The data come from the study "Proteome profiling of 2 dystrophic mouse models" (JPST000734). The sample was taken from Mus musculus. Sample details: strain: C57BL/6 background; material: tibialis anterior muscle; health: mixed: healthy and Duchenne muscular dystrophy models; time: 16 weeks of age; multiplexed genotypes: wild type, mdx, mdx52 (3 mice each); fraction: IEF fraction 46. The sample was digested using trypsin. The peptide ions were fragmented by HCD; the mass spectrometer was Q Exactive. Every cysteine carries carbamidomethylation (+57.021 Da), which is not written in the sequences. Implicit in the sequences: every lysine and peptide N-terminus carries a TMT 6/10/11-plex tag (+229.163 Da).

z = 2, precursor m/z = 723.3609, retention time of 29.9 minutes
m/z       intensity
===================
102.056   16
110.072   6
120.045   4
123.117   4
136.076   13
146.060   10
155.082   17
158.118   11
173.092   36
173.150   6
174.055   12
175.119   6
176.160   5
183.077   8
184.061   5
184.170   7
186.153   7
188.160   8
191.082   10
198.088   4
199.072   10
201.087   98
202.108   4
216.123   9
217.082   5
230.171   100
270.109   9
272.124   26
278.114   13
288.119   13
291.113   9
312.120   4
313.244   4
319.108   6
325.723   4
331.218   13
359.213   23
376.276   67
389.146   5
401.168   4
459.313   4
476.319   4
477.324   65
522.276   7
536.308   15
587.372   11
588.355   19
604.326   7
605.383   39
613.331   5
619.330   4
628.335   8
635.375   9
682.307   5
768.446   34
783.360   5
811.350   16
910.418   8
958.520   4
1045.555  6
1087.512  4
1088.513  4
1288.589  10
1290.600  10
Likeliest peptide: EYCEVCK (prob. 99%)
Elemental formula: C56[13C]8H102N12[15N]2O19S2
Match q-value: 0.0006
Source protein: Actin-binding protein IPP (Ipp, P28575)
Neutral mass: 1444.707 Da
Residues whose order the peaks leave open: none
Peak annotations: 102.056 [imm(E)], 136.076 [imm(Y)], 230.171 [whole tag], 331.218 [a1+], 359.213 [b1+], 376.276 [y1+], 522.276 [b2+], 536.308 [y2+], 635.375 [y3+], 682.307 [b3+], 783.360 [a4+], 811.350 [b4+], 910.418 [b5+], 1087.512 [y6+], 1088.513 [y6+ 13C]